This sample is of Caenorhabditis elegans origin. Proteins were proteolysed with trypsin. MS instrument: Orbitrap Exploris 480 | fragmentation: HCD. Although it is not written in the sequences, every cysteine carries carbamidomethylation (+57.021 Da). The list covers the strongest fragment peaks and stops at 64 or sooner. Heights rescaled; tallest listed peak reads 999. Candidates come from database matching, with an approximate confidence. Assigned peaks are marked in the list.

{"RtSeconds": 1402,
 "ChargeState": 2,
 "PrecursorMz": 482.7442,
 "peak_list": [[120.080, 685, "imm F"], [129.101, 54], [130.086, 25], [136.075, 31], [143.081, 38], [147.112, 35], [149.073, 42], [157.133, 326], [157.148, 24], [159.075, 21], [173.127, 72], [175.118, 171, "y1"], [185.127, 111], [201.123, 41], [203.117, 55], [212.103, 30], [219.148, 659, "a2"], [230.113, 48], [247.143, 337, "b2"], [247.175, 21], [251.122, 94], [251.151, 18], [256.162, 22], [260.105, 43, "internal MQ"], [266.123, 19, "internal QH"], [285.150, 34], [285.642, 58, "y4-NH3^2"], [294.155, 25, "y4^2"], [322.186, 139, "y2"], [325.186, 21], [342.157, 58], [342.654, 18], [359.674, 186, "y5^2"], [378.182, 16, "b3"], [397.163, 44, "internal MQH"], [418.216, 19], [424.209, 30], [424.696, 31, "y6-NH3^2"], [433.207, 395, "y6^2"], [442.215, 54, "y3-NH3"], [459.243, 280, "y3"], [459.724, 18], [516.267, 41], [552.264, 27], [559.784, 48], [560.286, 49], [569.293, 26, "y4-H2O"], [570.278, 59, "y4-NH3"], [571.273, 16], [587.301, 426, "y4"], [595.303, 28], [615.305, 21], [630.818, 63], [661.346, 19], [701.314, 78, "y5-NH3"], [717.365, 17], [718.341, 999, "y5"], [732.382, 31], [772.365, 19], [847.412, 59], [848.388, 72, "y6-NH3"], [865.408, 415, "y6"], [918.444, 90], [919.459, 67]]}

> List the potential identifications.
{"VFMQHFR": "99%"}